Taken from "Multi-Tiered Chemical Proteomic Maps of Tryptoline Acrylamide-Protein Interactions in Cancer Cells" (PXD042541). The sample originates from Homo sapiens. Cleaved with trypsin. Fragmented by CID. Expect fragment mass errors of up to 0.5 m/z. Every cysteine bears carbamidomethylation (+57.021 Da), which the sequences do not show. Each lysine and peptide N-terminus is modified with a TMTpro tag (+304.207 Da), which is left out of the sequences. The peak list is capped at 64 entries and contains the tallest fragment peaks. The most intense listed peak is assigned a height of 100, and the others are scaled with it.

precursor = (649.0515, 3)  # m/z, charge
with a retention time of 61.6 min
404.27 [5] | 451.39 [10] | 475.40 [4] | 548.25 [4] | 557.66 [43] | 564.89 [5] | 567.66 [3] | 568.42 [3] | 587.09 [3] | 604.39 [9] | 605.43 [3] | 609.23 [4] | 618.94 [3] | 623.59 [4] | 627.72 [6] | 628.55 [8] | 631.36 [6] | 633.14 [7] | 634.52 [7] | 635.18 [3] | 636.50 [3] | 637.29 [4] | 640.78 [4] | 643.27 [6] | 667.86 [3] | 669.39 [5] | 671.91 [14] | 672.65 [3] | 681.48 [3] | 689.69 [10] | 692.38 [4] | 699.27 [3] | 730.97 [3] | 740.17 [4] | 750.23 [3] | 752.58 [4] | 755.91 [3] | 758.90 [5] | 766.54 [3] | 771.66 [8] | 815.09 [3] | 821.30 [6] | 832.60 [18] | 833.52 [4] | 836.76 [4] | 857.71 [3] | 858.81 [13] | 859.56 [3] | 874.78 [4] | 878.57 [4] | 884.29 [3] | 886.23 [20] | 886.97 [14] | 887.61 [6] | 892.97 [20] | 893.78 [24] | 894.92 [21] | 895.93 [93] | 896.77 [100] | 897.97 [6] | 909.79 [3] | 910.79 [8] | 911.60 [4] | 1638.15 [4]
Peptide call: VAELDKITYER
Reliability: 99%
Chemical formula: C75[13C]14H147N17[15N]4O26; Theoretical neutral mass: 1944.1177 Da; Backbone bonds with an ion: 8 of 10; Protein match: Structural maintenance of chromosomes protein 4 (SMC4, Q9NTJ3); Residues: 1107-1117; Organism: Homo sapiens; Residues whose order the peaks leave open: L4-D5, Y9-E10
Annotation:
404.27 [5] = b(1) | 451.39 [10] = unassigned | 475.40 [4] = b(2) | 548.25 [4] = unassigned | 557.66 [43] = y(6)^2+ | 564.89 [5] = unassigned | 567.66 [3] = unassigned | 568.42 [3] = y(4) | 587.09 [3] = unassigned | 604.39 [9] = b(3) | 605.43 [3] = b(3) 13C | 609.23 [4] = unassigned | 618.94 [3] = unassigned | 623.59 [4] = unassigned | 627.72 [6] = unassigned | 628.55 [8] = unassigned | 631.36 [6] = unassigned | 633.14 [7] = b(6)^2+ | 634.52 [7] = unassigned | 635.18 [3] = unassigned | 636.50 [3] = unassigned | 637.29 [4] = unassigned | 640.78 [4] = unassigned | 643.27 [6] = unassigned | 667.86 [3] = unassigned | 669.39 [5] = unassigned | 671.91 [14] = unassigned | 672.65 [3] = unassigned | 681.48 [3] = y(5) | 689.69 [10] = b(7)^2+ | 692.38 [4] = unassigned | 699.27 [3] = unassigned | 730.97 [3] = unassigned | 740.17 [4] = b(8)^2+ | 750.23 [3] = unassigned | 752.58 [4] = unassigned | 755.91 [3] = unassigned | 758.90 [5] = unassigned | 766.54 [3] = unassigned | 771.66 [8] = y(10)^2+ | 815.09 [3] = unassigned | 821.30 [6] = unassigned | 832.60 [18] = b(5) | 833.52 [4] = b(5) 13C | 836.76 [4] = unassigned | 857.71 [3] = unassigned | 858.81 [13] = unassigned | 859.56 [3] = unassigned | 874.78 [4] = unassigned | 878.57 [4] = unassigned | 884.29 [3] = unassigned | 886.23 [20] = b(10)^2+ | 886.97 [14] = unassigned | 887.61 [6] = unassigned | 892.97 [20] = unassigned | 893.78 [24] = unassigned | 894.92 [21] = unassigned | 895.93 [93] = unassigned | 896.77 [100] = unassigned | 897.97 [6] = unassigned | 909.79 [3] = unassigned | 910.79 [8] = unassigned | 911.60 [4] = unassigned | 1638.15 [4] = unassigned